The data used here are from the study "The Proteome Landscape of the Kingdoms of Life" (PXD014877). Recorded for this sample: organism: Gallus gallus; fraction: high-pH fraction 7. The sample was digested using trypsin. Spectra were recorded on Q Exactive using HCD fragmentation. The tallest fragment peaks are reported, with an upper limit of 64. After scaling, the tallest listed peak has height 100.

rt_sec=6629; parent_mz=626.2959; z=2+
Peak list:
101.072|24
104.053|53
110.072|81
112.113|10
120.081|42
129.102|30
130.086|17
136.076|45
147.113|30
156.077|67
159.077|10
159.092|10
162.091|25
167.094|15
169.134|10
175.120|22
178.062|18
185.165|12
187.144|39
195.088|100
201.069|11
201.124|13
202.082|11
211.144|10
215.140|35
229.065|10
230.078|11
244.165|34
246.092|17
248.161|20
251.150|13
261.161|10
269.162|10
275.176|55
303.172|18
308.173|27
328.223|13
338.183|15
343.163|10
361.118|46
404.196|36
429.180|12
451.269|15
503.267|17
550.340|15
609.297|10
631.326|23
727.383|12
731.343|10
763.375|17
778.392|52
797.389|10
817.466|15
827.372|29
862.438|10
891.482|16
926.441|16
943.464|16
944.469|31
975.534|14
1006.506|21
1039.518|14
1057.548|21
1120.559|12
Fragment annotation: y1 147.113; y2 244.165; y3 404.196; y4 503.267; y5 631.326; y6 778.392; y7 891.482; y8 1006.506; y9 1120.559; b2 246.092; b3 361.118; y1-H2O 129.102; y1-NH3 130.086; b2-NH3 229.065; int NDL 343.163; Imm-Q 101.072; Imm-M 104.053; Imm-F 120.081
Potential peptides:
- MNDLFQVC[Carbamidomethyl]PK: secure, 99%
Modifications: carbamidomethylation on C8
Precursor error: -1.2 ppm
Explained intensity: 33%
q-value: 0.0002
Observed mass: 1250.577 Da
Specificity: one end was not made by the enzyme